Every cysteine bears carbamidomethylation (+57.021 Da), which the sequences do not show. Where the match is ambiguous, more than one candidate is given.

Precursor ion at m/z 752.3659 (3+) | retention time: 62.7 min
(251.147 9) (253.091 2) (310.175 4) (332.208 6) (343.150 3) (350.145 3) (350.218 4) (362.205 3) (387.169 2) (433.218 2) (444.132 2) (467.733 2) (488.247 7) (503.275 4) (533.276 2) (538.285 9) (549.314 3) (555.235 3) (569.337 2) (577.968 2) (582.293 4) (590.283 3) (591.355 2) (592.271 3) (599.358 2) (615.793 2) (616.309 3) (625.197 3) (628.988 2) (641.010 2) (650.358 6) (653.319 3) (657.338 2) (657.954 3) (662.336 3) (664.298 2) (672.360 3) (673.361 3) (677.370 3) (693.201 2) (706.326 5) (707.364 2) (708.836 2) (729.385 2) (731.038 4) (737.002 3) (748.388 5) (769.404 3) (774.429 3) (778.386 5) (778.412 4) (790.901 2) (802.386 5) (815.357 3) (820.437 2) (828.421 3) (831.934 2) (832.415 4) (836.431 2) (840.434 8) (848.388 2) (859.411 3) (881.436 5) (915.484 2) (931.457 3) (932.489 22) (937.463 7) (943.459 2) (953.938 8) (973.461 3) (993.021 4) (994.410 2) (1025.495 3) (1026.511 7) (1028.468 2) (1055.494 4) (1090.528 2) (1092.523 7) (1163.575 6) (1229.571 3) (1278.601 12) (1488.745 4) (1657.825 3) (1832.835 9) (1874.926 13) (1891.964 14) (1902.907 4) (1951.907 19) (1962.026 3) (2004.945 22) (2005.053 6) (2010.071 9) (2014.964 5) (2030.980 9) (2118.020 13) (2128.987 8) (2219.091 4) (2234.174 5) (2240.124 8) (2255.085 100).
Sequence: HLVQAQYWHDPLNDDLYK
ID confidence: very strong
Modified residues: none
Elemental formula: C104H147N27O30
Mass error: -2.1 ppm
Intensity explained: 43%
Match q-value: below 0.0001
Annotation:
2255.085 p
2004.945 y16
2118.020 y17
1278.601 b10
538.285 y4
1832.835 b15
251.147 b2
840.434 b7
1092.523 y9
1026.511 b8
1163.575 b9
332.208 b3-H2O
310.175 y2
582.293 b9++
1488.745 b12
350.218 b3
549.314 b5
859.411 b14++
653.319 y5
1229.571 y10
677.370 b6
350.145 int. HDP
973.461 b16++

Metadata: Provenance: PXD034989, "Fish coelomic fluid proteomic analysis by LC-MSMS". For digestion, trypsin was used. Instrument of acquisition: timsTOF Pro.